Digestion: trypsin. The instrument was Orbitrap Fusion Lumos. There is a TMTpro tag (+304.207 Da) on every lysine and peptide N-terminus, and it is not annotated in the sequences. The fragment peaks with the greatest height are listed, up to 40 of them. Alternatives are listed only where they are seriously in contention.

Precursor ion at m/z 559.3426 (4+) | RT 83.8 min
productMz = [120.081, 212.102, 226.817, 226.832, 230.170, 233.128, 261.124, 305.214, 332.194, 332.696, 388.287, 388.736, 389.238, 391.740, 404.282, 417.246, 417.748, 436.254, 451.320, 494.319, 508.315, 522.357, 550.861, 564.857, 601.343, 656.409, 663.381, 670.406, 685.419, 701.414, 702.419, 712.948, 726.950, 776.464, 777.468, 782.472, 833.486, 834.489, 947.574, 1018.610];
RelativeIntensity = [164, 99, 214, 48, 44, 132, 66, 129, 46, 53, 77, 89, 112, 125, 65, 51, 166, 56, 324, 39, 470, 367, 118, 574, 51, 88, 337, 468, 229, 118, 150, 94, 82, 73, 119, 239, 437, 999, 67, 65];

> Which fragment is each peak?
451.320 [y1]; 522.357 [y2]; 685.419 [y3]; 782.472 [y4]; 391.740 [y4++]; 436.254 [b1]; 508.315 [b3++]; 564.857 [b4++]; 670.406 [b6++]; 726.950 [b7++]; 212.102 [int. PN]; 233.128 [int. PY-CO]; 261.124 [int. PY]; 120.081 [imm F]; 305.214 [tag ion]

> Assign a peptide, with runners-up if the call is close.
MFKLPNLPYAK
Confidence: very high